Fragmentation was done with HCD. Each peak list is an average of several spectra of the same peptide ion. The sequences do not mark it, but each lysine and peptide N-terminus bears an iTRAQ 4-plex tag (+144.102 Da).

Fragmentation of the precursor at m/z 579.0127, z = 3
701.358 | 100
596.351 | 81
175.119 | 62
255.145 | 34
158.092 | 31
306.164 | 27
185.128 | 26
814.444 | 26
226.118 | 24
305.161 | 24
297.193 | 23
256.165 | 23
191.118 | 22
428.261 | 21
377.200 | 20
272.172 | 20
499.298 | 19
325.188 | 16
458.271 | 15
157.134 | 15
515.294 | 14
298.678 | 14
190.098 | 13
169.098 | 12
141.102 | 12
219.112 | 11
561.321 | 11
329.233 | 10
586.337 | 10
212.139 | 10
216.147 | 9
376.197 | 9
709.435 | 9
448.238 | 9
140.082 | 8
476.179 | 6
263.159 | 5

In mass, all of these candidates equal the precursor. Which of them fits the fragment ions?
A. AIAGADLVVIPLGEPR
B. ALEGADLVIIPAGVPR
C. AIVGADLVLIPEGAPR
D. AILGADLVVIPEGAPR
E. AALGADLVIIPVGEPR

The peptide is ALEGADLVIIPAGVPR (B).

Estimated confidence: firm
Fragment assignments:
141.102 → PA-CO internal
158.092 → y1-NH3
169.098 → PA internal
175.119 → y1
216.147 → b1
226.118 → PAG internal
255.145 → y2-NH3
272.172 → y2
298.678 → y6++
325.188 → PAGV internal
329.233 → b2
428.261 → y4
458.271 → b3
499.298 → y5
515.294 → b4
586.337 → b5
596.351 → y6
701.358 → b6
709.435 → y7
814.444 → b7